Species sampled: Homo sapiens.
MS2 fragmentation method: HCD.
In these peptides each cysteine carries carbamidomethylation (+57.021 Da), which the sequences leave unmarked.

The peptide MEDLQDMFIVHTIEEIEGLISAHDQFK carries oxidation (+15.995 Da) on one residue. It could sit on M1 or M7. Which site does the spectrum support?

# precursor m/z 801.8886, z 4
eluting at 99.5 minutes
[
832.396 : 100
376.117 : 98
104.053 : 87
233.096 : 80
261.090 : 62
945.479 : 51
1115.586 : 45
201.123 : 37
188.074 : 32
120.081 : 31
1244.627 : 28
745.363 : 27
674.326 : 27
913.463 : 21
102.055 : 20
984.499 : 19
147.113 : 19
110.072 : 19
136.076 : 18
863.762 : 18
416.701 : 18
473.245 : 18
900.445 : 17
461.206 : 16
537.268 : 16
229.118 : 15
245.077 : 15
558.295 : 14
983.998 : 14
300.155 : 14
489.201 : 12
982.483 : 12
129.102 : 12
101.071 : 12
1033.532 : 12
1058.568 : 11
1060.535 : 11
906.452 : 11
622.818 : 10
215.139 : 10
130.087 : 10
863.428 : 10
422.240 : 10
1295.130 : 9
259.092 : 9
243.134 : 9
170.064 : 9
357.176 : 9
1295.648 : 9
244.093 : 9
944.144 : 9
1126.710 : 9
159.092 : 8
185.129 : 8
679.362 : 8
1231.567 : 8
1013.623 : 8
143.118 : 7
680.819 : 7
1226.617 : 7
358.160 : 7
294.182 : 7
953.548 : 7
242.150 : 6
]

The assignment to M7 agrees with b2 at 261.090, b3 at 376.117 and b4 at 489.201, while the assignment to M1 does not. The peptide is MEDLQDM[+15.9949]FIVHTIEEIEGLISAHDQFK; the site is M7.

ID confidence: confident
Fragment ions: 147.113 is y1 | 294.182 is y2 | 422.240 is y3 | 537.268 is y4 | 674.326 is y5 | 745.363 is y6 | 832.396 is y7 | 416.701 is y7²⁺ | 945.479 is y8 | 473.245 is y8²⁺ | 1058.568 is y9 | 1115.586 is y10 | 558.295 is y10²⁺ | 1244.627 is y11 | 622.818 is y11²⁺ | 679.362 is y12²⁺ | 983.998 is y17²⁺ | 1033.532 is y18²⁺ | 863.428 is y22³⁺ | 261.090 is b2 | 376.117 is b3 | 489.201 is b4 | 129.102 is y1-H2O | 130.087 is y1-NH3 | 1226.617 is y11-H2O | 233.096 is a2 | 461.206 is a4 | 201.123 is internal IS | 215.139 is internal TI | 229.118 is internal DL | 242.150 is internal LQ | 243.134 is internal IE | 244.093 is internal QD | 245.077 is internal ED | 259.092 is internal EE | 300.155 is internal IEG | 357.176 is internal DLQ | 358.160 is internal EDL | 101.071 is Imm-Q | 102.055 is Imm-E | 104.053 is Imm-M | 110.072 is Imm-H | 120.081 is Imm-F | 863.762 is y22³⁺ 13C | 984.499 is y17²⁺ 13C